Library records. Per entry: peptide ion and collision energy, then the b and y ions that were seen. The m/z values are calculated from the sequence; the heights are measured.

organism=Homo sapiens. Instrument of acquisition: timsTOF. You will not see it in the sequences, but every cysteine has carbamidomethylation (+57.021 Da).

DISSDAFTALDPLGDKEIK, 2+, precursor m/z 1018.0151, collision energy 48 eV
229.1183	71	b2
260.1969	79	y2
316.1503	88	b3
389.2395	73	y3
403.1823	70	b4
517.3344	40	y4
518.2093	29	b5
589.2464	96	b6
632.3614	25	y5
689.3828	25	y6
736.3148	61	b7
837.3625	39	b8
899.5197	80	y8
908.3996	61	b9
1014.5466	100	y9
1021.4836	41	b10
1127.6306	31	y10
1136.5106	79	b11
1198.6677	29	y11
1299.7155	37	y12
1446.7838	33	y13
1517.8210	23	y14

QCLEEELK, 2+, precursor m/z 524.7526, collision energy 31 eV
260.1969	29	y2
289.0965	20	b2
389.2395	32	y3
402.1806	24	b3
518.2820	48	y4
531.2231	26	b4
647.3246	100	y5
760.4087	27	y6
789.3083	18	b6
920.4393	27	y7

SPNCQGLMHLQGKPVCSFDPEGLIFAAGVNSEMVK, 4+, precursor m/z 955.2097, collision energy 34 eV
246.1812	35	y2
377.2217	28	y3
459.1656	28	b4
467.7368	52	y9(2+)
503.2553	32	y10(2+)
506.2643	24	y4
576.7896	75	y11(2+)
593.2963	30	y5
633.3315	47	y12(2+)
662.3003	13	b12(2+)
707.3392	100	y6
726.3477	43	b13(2+)
782.9056	20	y15(2+)
806.4077	38	y7
831.4320	62	y16(2+)
863.4291	56	y8
888.3702	29	b8
934.4662	70	y9
962.4797	42	y18(2+)
1005.5034	75	y10
1021.4739	27	b18(2+)
1025.4292	15	b9
1078.9873	26	b19(2+)
1135.5452	22	y21(2+)
1152.5718	41	y11
1192.0350	33	b21(2+)
1220.5458	29	b22(2+)
1265.6559	17	y12
1277.0878	48	b23(2+)
1333.6299	29	b24(2+)
1407.1641	30	b25(2+)
1451.6882	19	b13
1506.7119	17	b28(2+)
1556.2461	37	b29(2+)
1661.8567	10	y16

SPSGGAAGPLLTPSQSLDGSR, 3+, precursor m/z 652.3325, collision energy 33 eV
262.1510	43	y2
319.1725	36	y3
381.6907	35	y7(2+)
386.1670	19	b5
434.1994	34	y4
457.2041	23	b6
473.7331	32	y9(2+)
524.2569	86	y10(2+)
528.2413	34	b7
547.2834	38	y5
585.2627	100	b8
634.3155	54	y6
682.3155	32	b9
714.3781	38	y14(2+)
762.3741	28	y7
795.3995	26	b10
849.4061	38	y8
908.4836	34	b11
946.4589	41	y9
1009.5313	16	b12
1047.5065	24	y10

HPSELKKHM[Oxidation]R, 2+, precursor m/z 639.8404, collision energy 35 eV
235.1190	32	b2
322.1510	78	b3
459.2133	42	y3
820.4676	70	b7
957.5265	67	b8
957.5298	53	y7
1044.5619	100	y8
1141.6146	65	y9

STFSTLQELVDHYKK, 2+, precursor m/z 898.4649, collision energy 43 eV
575.3300	100	y4
690.3569	60	y5
789.4254	46	y6
1159.6106	33	y9
1358.6587	56	b12
1373.7423	76	y11